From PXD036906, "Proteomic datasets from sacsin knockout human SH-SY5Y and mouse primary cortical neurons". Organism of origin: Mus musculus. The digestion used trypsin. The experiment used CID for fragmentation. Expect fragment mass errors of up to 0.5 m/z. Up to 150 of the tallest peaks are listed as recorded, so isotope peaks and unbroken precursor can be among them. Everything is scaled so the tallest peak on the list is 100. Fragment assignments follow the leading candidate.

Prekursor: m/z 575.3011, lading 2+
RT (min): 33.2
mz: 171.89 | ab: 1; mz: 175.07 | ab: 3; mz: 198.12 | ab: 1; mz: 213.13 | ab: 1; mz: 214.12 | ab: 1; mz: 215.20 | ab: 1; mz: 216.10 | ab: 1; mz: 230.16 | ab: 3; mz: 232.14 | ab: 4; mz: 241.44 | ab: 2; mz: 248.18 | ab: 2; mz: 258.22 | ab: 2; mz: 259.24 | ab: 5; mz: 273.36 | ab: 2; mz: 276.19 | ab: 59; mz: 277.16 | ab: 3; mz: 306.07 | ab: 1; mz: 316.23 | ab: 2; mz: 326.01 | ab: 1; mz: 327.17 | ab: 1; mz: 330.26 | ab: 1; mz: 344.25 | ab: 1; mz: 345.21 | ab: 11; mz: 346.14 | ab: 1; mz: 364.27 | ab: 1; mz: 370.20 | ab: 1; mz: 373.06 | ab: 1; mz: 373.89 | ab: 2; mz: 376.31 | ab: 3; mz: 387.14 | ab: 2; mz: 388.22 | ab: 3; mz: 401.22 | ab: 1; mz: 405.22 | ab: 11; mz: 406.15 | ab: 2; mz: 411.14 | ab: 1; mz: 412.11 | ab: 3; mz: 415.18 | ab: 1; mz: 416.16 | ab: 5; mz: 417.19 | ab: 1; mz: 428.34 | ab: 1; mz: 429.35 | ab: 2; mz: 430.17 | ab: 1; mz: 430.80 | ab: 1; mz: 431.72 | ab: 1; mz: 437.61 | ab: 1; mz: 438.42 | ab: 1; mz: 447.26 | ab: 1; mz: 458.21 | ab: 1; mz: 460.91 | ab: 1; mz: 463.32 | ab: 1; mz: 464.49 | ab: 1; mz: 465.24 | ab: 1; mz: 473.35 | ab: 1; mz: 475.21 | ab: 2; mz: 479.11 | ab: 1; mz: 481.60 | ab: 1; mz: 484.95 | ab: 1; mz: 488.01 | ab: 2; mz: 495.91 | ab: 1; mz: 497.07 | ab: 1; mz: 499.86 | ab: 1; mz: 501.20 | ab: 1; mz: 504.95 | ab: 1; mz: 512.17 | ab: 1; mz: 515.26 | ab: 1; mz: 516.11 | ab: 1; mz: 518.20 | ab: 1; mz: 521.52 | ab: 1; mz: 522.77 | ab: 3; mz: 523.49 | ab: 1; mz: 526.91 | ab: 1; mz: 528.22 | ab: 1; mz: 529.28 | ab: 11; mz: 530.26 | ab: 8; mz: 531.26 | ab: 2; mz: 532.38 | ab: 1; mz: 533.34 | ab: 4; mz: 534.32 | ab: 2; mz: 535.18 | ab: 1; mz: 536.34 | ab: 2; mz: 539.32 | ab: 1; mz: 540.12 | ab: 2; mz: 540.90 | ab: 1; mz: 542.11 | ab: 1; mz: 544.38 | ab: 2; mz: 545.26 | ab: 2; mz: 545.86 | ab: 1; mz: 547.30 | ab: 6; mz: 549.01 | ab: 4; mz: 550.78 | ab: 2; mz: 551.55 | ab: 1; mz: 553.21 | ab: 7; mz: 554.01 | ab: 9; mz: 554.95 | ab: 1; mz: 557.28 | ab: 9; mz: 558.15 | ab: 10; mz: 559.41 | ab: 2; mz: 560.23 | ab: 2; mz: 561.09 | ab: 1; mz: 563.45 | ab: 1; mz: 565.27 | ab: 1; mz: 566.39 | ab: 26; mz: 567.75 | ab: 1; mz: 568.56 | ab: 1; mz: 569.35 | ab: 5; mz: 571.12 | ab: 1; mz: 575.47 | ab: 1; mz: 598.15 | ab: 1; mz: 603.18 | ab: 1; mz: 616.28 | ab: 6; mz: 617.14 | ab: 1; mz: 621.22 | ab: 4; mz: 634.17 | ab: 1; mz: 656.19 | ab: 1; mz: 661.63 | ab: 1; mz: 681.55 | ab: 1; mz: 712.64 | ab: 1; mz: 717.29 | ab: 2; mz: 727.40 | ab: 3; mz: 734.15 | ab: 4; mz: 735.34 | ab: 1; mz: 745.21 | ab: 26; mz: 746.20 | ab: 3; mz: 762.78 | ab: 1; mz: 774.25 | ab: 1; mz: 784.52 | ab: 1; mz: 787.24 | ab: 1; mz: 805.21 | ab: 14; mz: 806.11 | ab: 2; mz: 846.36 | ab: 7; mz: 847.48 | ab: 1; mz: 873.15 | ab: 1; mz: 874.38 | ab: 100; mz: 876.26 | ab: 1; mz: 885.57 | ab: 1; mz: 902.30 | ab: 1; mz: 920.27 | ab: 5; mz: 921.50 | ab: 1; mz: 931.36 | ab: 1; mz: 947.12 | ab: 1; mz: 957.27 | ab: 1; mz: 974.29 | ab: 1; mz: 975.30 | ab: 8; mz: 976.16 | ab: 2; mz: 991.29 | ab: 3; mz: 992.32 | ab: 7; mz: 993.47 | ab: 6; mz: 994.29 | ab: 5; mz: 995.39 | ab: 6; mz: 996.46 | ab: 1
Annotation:
m/z 175.07: y1 +R
m/z 276.19: y2 +T
m/z 405.22: y3 +E
m/z 621.22: y5 +SE
m/z 805.21: y7 +AL
m/z 345.21: b1 +(tmt)-D
m/z 416.16: b2 +A
m/z 529.28: b3 +L
m/z 616.28: b4 +S
m/z 745.21: b5 +E
m/z 874.38: b6 +E
m/z 975.30: b7 +T
m/z 387.14: y3-H2O
m/z 727.40: b5-H2O
m/z 846.36: a6
m/z 566.39: precursor-H2O²⁺
m/z 406.15: y3 13C
m/z 417.19: b2 13C
m/z 617.14: b4 13C
m/z 746.20: b5 13C
m/z 806.11: y7 13C
m/z 976.16: b7 13C
Candidate sequences: {"(tmt)-DALSEETR": "99%"}
Modifications: a TMT 6/10/11-plex tag on the N-terminus
Theoretical neutral mass: 1148.5876 Da
Precursor mass error: +0.0 ppm
Cleavages seen: 7 of 7
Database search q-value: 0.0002
Protein's organism: Mus musculus
Measured neutral mass: 1148.588 Da
Order not shown by the fragments: none